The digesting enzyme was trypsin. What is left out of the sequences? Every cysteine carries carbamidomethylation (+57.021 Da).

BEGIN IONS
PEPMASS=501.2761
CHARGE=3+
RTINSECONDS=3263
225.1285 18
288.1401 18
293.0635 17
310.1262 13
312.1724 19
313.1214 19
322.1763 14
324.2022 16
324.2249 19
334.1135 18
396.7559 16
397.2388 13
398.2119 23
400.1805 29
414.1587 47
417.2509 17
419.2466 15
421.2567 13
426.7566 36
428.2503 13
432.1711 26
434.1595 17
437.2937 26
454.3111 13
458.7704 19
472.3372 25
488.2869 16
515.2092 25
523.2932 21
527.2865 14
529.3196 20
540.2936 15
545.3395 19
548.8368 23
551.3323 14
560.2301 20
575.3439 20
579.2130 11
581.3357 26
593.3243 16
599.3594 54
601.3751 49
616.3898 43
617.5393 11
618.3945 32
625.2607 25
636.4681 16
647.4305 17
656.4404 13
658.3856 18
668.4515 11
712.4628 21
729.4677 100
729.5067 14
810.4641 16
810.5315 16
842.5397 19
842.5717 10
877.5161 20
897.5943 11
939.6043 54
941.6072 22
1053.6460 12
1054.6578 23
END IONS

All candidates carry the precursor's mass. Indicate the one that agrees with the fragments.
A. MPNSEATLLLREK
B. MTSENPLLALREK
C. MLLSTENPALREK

MTSENPLLALREK (B). Matched b and y ions stand at 1 for A, 6 for B and 2 for C.

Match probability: 99%
Identified fragments:
ion	m/z
y4	545.3395
y5-NH3	599.3594
y5	616.3898
y6	729.4677
y7	842.5397
y8	939.6043
y9	1053.6460